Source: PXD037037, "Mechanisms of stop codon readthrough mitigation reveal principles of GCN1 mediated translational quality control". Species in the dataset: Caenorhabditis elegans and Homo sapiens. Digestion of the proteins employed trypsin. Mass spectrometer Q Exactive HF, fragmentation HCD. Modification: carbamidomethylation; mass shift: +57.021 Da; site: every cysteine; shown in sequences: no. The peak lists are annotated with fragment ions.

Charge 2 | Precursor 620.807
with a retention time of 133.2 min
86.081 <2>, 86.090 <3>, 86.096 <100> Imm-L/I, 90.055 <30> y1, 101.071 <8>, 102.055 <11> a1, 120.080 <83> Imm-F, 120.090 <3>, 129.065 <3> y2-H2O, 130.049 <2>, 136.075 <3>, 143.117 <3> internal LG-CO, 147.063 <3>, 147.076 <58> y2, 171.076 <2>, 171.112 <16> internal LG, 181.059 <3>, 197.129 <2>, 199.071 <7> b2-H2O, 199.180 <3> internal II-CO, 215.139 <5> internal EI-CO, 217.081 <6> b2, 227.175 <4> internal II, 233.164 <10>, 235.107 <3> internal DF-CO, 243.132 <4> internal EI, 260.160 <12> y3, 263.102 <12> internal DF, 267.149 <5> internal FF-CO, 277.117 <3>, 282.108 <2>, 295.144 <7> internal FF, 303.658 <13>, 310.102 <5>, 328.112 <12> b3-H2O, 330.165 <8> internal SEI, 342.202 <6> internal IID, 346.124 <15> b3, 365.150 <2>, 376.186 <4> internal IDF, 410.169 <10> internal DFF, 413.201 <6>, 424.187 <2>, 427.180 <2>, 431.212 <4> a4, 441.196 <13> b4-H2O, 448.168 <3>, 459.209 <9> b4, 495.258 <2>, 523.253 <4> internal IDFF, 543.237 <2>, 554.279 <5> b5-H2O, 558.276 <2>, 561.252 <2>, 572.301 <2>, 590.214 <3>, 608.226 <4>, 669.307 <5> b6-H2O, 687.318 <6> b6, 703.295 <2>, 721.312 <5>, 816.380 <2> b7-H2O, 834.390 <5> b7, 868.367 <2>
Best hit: ESEIIDFFLGA
Assignment confidence: confident
PTMs: none
Chemical formula: C58H85N11O19
Matched intensity: 82%
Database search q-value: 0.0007
Protein match: Small ribosomal subunit protein uS5 (RPS2, P15880)
Location: 90-100
Peptide ends: one end was not made by the enzyme
Residues whose order the peaks leave open: E1-S2, I5-D6